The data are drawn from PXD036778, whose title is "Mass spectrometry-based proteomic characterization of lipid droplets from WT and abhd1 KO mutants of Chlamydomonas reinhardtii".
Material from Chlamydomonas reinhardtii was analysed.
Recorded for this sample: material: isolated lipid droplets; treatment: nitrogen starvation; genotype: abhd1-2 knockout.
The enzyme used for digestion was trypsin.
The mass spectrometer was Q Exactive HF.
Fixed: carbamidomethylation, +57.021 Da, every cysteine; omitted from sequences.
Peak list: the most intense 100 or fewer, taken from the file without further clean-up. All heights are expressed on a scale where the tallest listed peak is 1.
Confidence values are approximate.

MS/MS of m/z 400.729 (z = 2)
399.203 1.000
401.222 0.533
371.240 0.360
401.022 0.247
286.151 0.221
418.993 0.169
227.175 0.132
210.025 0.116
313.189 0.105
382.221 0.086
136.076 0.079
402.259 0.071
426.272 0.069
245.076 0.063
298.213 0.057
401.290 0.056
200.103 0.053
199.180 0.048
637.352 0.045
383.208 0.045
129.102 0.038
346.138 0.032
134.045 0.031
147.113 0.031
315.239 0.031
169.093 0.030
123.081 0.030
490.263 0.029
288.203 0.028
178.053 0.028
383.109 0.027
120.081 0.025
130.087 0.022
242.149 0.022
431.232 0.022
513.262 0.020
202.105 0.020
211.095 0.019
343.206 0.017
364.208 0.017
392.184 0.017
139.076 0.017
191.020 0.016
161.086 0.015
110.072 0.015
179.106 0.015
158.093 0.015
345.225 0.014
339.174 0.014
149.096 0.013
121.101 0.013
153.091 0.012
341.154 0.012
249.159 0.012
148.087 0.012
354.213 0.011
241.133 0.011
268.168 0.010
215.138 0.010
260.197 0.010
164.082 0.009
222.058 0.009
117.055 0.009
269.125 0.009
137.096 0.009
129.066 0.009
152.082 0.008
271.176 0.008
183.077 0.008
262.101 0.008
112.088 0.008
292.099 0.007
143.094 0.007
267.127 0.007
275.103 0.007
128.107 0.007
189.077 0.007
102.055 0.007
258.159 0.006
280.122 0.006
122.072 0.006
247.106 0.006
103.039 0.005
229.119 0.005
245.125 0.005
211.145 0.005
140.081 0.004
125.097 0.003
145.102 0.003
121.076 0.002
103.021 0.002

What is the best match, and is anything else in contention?
IIAQIQD
Est. probability: 90%
Could also be: -

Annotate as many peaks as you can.
m/z 227.175: b2
m/z 426.272: b4
m/z 245.076: y2-NH3
m/z 298.213: b3
m/z 199.180: a2
m/z 134.045: y1
m/z 262.101: y2

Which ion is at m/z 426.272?
The peak at m/z 426.272 belongs to b4, i.e. the first 4 residues (IIAQ), charge 1+.